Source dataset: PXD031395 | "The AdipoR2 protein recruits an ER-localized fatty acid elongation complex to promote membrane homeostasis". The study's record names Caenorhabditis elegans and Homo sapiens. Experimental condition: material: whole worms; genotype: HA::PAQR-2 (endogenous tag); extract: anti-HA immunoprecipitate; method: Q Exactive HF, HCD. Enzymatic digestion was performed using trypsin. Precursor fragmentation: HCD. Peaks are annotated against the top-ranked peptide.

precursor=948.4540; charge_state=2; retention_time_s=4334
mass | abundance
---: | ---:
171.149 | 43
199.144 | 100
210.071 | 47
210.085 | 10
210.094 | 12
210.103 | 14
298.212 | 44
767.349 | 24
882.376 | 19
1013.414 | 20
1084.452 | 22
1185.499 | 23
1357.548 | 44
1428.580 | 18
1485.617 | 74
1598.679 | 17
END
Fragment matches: b2 = 199.144, y15 = 1485.617, b3 = 298.212, y13 = 1357.548, a2 = 171.149, y7 = 767.349, y11 = 1185.499, y10 = 1084.452, y9 = 1013.414, y8 = 882.376, y14 = 1428.580, y16 = 1598.679
Candidate: VVVLGAGDTAMDC(+45.99)ATSALR
Probability: 0.99
Elemental formula: C77H134N22O27S3 | Error: -0.9 ppm | Explained intensity: 84% | Protein's organism: Caenorhabditis elegans | Precursor neutral mass: 1894.893 Da | Order not shown by the fragments: G7-D8, C13-R19